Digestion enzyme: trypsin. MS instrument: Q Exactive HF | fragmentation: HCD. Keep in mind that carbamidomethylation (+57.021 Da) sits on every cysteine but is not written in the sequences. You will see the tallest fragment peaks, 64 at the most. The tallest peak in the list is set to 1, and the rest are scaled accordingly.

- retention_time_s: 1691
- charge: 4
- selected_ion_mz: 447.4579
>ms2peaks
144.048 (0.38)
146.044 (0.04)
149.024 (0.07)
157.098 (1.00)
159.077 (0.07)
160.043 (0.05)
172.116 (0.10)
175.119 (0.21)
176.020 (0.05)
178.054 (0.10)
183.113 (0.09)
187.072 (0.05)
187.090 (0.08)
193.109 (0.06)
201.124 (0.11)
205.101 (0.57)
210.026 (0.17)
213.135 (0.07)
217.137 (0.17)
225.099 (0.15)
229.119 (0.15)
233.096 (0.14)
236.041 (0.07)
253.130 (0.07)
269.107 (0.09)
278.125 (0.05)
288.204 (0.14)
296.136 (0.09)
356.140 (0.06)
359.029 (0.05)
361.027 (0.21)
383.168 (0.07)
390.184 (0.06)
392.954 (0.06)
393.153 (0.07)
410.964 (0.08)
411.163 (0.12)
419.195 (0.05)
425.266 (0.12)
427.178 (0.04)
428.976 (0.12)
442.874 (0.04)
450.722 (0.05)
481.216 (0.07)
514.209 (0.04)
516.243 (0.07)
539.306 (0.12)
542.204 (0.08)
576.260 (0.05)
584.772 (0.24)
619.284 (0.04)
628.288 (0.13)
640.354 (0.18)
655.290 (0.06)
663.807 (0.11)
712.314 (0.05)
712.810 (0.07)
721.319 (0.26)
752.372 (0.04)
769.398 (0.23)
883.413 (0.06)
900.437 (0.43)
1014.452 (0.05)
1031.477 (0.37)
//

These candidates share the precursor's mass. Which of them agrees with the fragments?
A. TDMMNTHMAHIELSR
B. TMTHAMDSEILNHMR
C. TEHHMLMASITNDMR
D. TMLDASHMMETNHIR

Candidate D.

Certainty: 0.99
Assignments: 159.077 -> int. AS | 175.119 -> y_1 | 187.072 -> int. DA | 201.124 -> int. LD-CO | 205.101 -> a_2 | 213.135 -> y_3++ | 225.099 -> int. SH | 229.119 -> int. LD | 233.096 -> b_2 | 269.107 -> int. HM | 278.125 -> int. ASH-H2O | 288.204 -> y_2 | 296.136 -> int. ASH | 356.140 -> int. SHM | 390.184 -> y_9+++ | 411.163 -> int. DASH | 419.195 -> y_10+++ | 425.266 -> y_3 | 427.178 -> int. ASHM | 442.874 -> y_11+++ | 450.722 -> y_7++ | 481.216 -> y_12+++ | 516.243 -> y_8++ | 539.306 -> y_4 | 576.260 -> y_9-NH3++ | 584.772 -> y_9++ | 628.288 -> y_10++ | 640.354 -> y_5 | 655.290 -> y_11-NH3++ | 663.807 -> y_11++ | 712.314 -> y_12-H2O++ | 712.810 -> y_12-NH3++ | 721.319 -> y_12++ | 752.372 -> y_6-NH3 | 769.398 -> y_6 | 883.413 -> y_7-NH3 | 900.437 -> y_7 | 1014.452 -> y_8-NH3 | 1031.477 -> y_8